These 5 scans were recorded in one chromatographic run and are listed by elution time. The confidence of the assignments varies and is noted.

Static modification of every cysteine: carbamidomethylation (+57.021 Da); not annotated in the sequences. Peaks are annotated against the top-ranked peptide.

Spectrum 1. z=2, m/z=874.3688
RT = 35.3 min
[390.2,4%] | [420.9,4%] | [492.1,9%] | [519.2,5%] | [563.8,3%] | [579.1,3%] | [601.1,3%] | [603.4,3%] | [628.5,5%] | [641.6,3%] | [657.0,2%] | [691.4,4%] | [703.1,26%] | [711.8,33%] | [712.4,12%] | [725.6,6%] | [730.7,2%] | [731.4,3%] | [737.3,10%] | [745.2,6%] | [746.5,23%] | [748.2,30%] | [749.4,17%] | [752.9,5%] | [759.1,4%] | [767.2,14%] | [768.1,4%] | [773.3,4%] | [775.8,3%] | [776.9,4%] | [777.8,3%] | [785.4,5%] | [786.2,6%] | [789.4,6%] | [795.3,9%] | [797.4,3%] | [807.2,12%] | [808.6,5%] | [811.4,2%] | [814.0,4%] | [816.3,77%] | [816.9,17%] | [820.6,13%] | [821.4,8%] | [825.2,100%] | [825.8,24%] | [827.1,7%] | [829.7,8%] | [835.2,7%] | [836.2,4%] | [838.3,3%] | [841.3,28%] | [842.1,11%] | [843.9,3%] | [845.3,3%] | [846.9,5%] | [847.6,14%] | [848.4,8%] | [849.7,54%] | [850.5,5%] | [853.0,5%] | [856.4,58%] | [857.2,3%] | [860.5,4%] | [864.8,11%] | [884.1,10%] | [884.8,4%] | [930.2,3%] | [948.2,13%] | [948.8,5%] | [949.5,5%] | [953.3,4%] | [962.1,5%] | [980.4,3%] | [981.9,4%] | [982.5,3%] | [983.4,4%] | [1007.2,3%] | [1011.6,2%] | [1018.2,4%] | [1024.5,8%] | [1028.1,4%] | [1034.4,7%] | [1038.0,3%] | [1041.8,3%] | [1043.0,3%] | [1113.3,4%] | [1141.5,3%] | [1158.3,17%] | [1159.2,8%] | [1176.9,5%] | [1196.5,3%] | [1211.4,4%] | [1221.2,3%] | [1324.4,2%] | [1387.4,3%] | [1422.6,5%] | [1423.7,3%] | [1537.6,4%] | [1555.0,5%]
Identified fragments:
* 390.2 = y3
* 519.2 = y4
* 748.2 = y7
* 847.6 = y8
* 948.2 = y9
* 1422.6 = y13
* 711.8 = y13^2+
* 795.3 = y14^2+
* 1158.3 = b11
* 930.2 = y9-H2O
* 746.5 = y14-H3PO4^2+
* 492.1 = b5-H3PO4
* 1211.4 = b12-H2O
* 825.2 = p-H3PO4^2+
* 848.4 = y8 isotope
* 1159.2 = b11 isotope
* 1423.7 = y13 isotope
Candidate peptides: {"ASS(ph)PS(ph)PLTVGTAESQR": 0.85, "ASS(ph)PSPLT(ph)VGTAESQR": 0.15}
Elemental formula: C65H112N20O32P2 | Error: +0.2 ppm | Backbone bonds with an ion: 8 of 15 | Precursor neutral mass: 1746.723 Da

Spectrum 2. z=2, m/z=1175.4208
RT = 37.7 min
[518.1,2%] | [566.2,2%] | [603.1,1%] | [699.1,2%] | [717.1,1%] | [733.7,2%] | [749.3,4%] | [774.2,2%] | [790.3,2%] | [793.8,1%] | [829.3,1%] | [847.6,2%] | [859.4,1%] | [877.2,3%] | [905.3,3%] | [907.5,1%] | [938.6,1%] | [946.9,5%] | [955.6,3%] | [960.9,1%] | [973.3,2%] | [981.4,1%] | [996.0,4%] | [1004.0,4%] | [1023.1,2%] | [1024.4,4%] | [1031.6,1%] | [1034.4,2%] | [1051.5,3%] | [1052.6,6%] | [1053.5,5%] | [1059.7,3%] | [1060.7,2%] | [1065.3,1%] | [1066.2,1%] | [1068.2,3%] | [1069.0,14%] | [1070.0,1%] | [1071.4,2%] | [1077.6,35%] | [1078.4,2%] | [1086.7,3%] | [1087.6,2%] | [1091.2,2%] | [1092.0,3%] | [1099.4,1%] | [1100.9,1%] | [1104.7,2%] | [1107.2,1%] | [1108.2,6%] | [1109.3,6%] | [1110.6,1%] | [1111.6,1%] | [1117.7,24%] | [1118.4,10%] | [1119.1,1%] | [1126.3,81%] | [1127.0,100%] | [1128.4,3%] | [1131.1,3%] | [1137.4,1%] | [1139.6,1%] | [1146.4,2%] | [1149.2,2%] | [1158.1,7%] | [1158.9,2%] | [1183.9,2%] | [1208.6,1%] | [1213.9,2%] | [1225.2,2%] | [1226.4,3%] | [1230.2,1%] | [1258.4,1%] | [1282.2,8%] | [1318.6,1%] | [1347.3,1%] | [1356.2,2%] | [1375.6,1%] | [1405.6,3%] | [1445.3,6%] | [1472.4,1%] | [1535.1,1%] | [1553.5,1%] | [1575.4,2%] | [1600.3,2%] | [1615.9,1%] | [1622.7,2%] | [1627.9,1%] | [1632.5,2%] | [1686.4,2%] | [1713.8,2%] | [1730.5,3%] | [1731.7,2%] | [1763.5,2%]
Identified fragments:
* 1071.4 = y11
* 1128.4 = y12
* 1282.2 = y14
* 1445.3 = y15
* 1730.5 = y19
* 1024.4 = y22^2+
* 905.3 = b10
* 1068.2 = b11
* 749.3 = y9-H3PO4
* 973.3 = y11-H3PO4
* 1575.4 = y18-H3PO4
* 1632.5 = y19-H3PO4
* 946.9 = y21-H3PO4^2+
* 1004.0 = y23-H3PO4^2+
* 1051.5 = b11-NH3
* 1108.2 = b12-NH3
* 1405.6 = b16-H3PO4
* 877.2 = a10
* 1126.3 = p-H3PO4^2+
* 1731.7 = y19 isotope
Candidate peptides: {"NMGGPYGGGNYGPGGS(ph)GGS(ph)GGYGGR": 0.95}
Elemental formula: C90H130N30O39P2S | Error: -1.6 ppm | Backbone bonds with an ion: 6 of 24 | Precursor neutral mass: 2348.827 Da

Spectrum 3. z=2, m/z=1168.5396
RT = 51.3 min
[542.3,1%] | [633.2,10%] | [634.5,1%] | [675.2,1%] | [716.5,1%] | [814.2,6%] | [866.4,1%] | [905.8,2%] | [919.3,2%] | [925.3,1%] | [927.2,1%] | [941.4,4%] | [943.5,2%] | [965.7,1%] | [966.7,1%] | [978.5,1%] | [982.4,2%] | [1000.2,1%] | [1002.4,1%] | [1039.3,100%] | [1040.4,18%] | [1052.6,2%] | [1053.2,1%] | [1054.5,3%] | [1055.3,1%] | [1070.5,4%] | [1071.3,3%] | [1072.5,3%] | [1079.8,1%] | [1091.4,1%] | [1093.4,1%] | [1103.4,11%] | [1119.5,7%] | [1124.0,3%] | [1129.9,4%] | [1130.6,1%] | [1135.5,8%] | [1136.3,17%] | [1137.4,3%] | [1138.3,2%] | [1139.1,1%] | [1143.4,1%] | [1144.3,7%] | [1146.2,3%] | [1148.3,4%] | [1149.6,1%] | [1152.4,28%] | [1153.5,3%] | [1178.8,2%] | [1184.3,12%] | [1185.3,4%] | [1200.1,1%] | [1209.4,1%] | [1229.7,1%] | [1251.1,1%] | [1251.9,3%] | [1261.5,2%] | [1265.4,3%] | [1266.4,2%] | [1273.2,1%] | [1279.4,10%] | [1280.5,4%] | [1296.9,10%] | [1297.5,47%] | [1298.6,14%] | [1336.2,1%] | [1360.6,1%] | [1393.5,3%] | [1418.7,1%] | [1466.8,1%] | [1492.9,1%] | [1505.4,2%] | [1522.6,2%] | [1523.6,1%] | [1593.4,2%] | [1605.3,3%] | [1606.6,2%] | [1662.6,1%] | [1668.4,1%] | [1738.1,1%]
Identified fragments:
* 633.2 = y5
* 1039.3 = y8
* 1152.4 = y9
* 1265.4 = y10
* 1393.5 = y12
* 1522.6 = y13
* 1593.4 = y14
* 1184.3 = b15
* 1297.5 = b16
* 941.4 = y8-H3PO4
* 1054.5 = y9-H3PO4
* 1072.5 = y22-H2O^2+
* 982.4 = b13-H2O
* 1279.4 = b16-H2O
* 1040.4 = y8 isotope
* 1055.3 = y9-H3PO4 isotope
* 1153.5 = y9 isotope
* 1185.3 = b15 isotope
* 1266.4 = y10 isotope
* 1280.5 = b16-H2O isotope
* 1298.6 = b16 isotope
* 1523.6 = y13 isotope
Candidate peptides: {"SSAAAAAAAAAEGALLPQT(ph)PPS(ph)PR": 0.90}
Elemental formula: C93H156N28O38P2 | Error: +1.5 ppm | Backbone bonds with an ion: 7 of 23 | Precursor neutral mass: 2335.065 Da

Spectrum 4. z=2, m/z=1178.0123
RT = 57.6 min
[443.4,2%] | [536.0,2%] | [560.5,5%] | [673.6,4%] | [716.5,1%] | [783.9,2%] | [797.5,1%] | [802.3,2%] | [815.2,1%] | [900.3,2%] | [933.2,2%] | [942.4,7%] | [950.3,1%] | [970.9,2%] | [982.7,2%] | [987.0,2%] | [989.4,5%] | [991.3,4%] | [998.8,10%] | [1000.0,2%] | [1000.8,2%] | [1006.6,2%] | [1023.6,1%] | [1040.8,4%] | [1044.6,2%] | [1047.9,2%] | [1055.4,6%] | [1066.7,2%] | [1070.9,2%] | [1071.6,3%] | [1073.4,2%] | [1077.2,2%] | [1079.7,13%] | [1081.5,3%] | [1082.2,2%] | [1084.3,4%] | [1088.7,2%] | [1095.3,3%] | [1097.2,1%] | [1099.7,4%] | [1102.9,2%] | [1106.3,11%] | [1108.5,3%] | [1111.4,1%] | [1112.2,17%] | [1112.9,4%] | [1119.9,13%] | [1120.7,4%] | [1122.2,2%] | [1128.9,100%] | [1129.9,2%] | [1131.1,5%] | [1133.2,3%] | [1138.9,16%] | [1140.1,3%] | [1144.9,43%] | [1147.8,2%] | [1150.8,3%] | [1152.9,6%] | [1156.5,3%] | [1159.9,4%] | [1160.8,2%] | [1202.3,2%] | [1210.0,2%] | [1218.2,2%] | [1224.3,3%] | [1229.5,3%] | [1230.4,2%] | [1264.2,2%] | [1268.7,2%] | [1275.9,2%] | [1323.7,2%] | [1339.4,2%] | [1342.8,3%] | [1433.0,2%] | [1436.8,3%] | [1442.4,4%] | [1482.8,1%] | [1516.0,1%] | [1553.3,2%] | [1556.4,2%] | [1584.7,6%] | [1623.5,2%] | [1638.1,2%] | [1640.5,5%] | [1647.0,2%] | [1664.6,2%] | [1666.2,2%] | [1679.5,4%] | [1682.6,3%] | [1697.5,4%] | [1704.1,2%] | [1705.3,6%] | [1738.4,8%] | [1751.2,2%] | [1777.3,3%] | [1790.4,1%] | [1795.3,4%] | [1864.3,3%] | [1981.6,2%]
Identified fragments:
* 1442.4 = y12
* 1738.4 = y14
* 1981.6 = y17
* 991.3 = y17^2+
* 1553.3 = b13
* 1795.3 = b15
* 900.3 = y8-NH3
* 1229.5 = y11-H3PO4
* 1640.5 = y14-H3PO4
* 942.4 = y17-H3PO4^2+
* 998.8 = y18-H3PO4^2+
* 815.2 = b8-H3PO4
* 1044.6 = b10-H3PO4
* 1584.7 = b14-H3PO4
* 1664.6 = b14-H2O
* 1697.5 = b15-H3PO4
* 1128.9 = p-H3PO4^2+
* 1230.4 = y11-H3PO4 isotope
Candidate peptides: {"FIIGSVS(ph)EDNS(ph)EDEISNLVK": 0.65, "FIIGS(ph)VSEDNS(ph)EDEISNLVK": 0.20, "something else": 0.15}
Precursor neutral mass: 2354.010 Da

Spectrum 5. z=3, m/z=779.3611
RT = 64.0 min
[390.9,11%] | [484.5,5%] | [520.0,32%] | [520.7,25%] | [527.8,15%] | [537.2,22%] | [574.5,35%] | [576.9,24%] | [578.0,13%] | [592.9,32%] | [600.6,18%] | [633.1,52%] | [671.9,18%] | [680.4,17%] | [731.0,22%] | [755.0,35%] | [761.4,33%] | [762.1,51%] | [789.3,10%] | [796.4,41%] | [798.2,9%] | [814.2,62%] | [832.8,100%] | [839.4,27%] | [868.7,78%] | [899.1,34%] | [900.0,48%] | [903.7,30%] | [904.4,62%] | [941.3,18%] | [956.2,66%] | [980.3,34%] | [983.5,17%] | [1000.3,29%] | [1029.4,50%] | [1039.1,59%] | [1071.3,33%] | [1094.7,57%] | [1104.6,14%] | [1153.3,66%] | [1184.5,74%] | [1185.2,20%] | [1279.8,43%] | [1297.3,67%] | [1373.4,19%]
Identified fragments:
* 633.1 = y5
* 1039.1 = y8
* 520.0 = y8^2+
* 576.9 = y9^2+
* 832.8 = y15^2+
* 868.7 = y16^2+
* 904.4 = y17^2+
* 1000.3 = b13
* 1071.3 = b14
* 1184.5 = b15
* 592.9 = b15^2+
* 941.3 = y8-H3PO4
* 762.1 = b18^2+ or y13^2+
* 814.2 = y6 or b11
Candidate peptides: {"SSAAAAAAAAAEGALLPQT(ph)PPS(ph)PR": 0.90}
Elemental formula: C93H156N28O38P2 | Error: +0.2 ppm | Backbone bonds with an ion: 8 of 23 | Precursor neutral mass: 2335.061 Da

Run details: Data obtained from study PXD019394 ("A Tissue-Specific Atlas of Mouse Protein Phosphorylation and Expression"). Taxon: Mus musculus. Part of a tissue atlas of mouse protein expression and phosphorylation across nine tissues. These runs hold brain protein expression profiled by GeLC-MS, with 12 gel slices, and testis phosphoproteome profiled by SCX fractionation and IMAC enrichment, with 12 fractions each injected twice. The sample: run type: fraction series; material: testis; extract: phosphopeptides, SCX-IMAC enrichment; fraction: 2. Digestion protease: trypsin. MS2 spectra: CID, acquired on LTQ Orbitrap. The fragment scans are low resolution (about ±0.5 m/z).